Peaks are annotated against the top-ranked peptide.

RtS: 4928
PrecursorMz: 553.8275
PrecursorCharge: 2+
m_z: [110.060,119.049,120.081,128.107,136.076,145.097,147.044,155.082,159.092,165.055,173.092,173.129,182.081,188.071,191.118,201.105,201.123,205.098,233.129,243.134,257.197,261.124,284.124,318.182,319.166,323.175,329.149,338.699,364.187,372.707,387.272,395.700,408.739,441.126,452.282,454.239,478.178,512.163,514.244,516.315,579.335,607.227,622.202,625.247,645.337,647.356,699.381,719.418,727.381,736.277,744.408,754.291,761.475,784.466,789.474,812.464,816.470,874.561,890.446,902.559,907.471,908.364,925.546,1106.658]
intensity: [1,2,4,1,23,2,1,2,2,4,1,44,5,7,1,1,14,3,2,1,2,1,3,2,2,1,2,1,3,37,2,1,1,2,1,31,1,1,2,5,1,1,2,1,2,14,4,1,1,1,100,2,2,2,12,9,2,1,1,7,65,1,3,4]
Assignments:
y1	205.10
y2	318.18
b2	173.09
b5	579.34
b6++	338.70
b7	789.47
b8	902.56
b2-H2O	155.08
a2	145.10
a7	761.48
a8	874.56
immonium W	159.09
Suggested sequence: ATHRIPIIW - 90%
Modified residues: none; Chemical formula: C53H83N15O11; Precursor error: +0.7 ppm; Matched intensity: 8%; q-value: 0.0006; Protein match: Phosphatidylinositol 4-phosphate 3-kinase C2 domain-containing subunit beta (PIK3C2B, O00750); Residues: 637-645; Order not shown by the fragments: A1-T2, H3-I5

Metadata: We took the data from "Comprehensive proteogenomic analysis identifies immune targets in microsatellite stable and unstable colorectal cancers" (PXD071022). Organism of origin: Homo sapiens. Recorded for this sample: material: primary tumor tissue (colon); clinical group: colorectal adenocarcinoma; extract: HLA class I peptides (W6/32 immunoprecipitation). The spectra come from peptides that were not subjected to protease digestion. Data acquired on Orbitrap Ascend.